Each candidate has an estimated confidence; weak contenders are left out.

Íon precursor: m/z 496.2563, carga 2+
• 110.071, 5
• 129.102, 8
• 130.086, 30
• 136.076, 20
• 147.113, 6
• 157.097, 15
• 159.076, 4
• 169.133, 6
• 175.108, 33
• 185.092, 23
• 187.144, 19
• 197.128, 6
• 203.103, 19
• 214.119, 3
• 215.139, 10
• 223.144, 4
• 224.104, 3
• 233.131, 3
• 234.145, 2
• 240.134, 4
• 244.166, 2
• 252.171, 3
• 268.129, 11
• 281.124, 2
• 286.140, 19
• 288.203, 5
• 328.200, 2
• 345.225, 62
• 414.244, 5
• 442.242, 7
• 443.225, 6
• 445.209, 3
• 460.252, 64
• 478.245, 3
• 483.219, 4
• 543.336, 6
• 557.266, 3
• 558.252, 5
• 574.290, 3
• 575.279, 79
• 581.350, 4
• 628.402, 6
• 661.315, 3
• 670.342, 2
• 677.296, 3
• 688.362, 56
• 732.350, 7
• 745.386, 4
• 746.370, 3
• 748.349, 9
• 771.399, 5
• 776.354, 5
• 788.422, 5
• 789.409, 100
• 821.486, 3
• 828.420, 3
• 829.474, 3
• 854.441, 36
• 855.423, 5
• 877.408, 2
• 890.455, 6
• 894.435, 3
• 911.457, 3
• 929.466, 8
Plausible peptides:
1. TTTLDS[+27.9949]GLR	90%
Mods: formylation on S6 | Chemical formula: C40H70N12O17 | Theoretical neutral mass: 990.4982 Da | Matched intensity: 66% | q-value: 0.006 | Stretches of unproven order: L8-R9
Assignments: 175.108 -> a2; 185.092 -> b2-H2O; 187.144 -> int TL-CO; 197.128 -> int TL-H2O; 203.103 -> b2; 215.139 -> int TL; 286.140 -> b3-H2O; 288.203 -> y2; 328.200 -> y3-NH3; 345.225 -> y3; 442.242 -> y4-H2O; 443.225 -> y4-NH3; 460.252 -> y4; 557.266 -> y5-H2O; 558.252 -> y5-NH3; 575.279 -> y5; 688.362 -> y6; 771.399 -> y7-H2O; 789.409 -> y7; 890.455 -> y8

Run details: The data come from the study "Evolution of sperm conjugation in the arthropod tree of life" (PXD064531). Recorded for this sample: organism: Lepyronia quadrangularis; material: spermatostyles (pooled from several males); extract: SDS-PAGE gel slice, in-gel tryptic digest; fraction: gel slice 3. The protease used was trypsin. Analysis was carried out on Orbitrap Fusion Lumos.